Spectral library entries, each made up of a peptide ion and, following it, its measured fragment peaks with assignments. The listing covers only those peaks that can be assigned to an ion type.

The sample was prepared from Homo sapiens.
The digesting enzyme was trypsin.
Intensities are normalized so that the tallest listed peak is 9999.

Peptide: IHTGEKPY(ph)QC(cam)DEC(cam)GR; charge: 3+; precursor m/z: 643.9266
[352.195:117] = b3
[503.210:108] = y4-H2O
[521.219:142] = y4
[606.230:1232] = y14³⁺
[636.240:265] = y5
[637.924:875] = prec-H2O³⁺
[638.257:2132] = prec-NH3³⁺
[705.289:117] = b11²⁺
[761.266:124] = y11²⁺
[789.796:132] = y12²⁺
[796.265:466] = y6
[924.333:152] = y7
[1264.403:221] = y9
[1661.603:408] = y13-H2O
[1679.612:3166] = y13
[1798.661:333] = y14-H2O
[1929.764:9999] = prec
P(correct): 99%

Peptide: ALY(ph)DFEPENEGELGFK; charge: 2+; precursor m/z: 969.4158
[294.184:1364] = y2
[428.159:1665] = b3
[543.177:913] = b4
[619.219:818] = LY(ph)DF internal
[650.341:457] = y6
[690.252:891] = b5
[779.391:1103] = y7
[791.298:406] = a6
[801.282:1325] = b6-H2O
[819.296:9999] = b6
[1045.385:763] = b8
[1101.524:451] = y10-H2O
[1119.535:6056] = y10
[1230.569:713] = y11-H2O
[1248.575:1542] = y11
[1395.627:618] = y12
P(correct): 99%